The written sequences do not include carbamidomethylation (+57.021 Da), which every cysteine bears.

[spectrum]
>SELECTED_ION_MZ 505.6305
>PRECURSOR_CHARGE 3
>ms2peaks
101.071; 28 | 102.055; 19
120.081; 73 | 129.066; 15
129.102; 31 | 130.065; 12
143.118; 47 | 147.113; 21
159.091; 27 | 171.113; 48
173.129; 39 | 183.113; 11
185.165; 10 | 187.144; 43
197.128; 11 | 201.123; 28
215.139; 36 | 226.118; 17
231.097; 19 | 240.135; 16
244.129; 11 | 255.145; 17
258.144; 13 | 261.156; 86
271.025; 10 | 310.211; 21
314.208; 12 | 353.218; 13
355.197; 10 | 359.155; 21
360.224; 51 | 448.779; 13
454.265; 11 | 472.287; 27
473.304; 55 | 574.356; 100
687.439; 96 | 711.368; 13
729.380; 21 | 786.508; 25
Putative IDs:
- VASITEQVLTLVNK: almost certain, 99%
Precursor error: -1.2 ppm; Explained intensity: 80%; Bond coverage: 9 of 13; From protein: Dolichyl-diphosphooligosaccharide--protein glycosyltransferase subunit 1 (rpn1, Q8AYB9); Protein positions: 466-479; Organism: Danio rerio; Neutral mass: 1513.870 Da; Residues the ladder does not order: V1-A2, I4-Q7
Annotated peaks:
  101.071 immonium Q
  102.055 immonium E
  129.102 y1-H2O
  143.118 a2
  147.113 y1
  171.113 b2
  173.129 internal SI-CO
  183.113 internal SI-H2O
  187.144 internal IT-CO
  197.128 internal IT-H2O
  201.123 internal SI
  215.139 internal IT
  231.097 internal TE
  240.135 b3-H2O
  244.129 y2-NH3
  258.144 b3
  261.156 y2
  314.208 internal VLT
  353.218 b4-H2O
  359.155 internal TEQ
  360.224 y3
  448.779 y8-H2O++
  454.265 b5-H2O
  473.304 y4
  574.356 y5
  687.439 y6
  711.368 b7-H2O
  729.380 b7
  786.508 y7

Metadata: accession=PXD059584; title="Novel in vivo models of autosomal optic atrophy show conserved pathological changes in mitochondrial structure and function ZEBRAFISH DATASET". Organism of origin: Danio rerio. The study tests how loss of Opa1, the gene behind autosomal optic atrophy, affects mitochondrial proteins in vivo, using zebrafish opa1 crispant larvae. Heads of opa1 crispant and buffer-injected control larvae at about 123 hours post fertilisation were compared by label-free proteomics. Recorded for this sample: material: larval heads. The digesting enzyme was trypsin. Mass spectrometer used: Q Exactive. Multiply charged fragments may be listed at their singly charged m/z, since the data were charge-deconvoluted.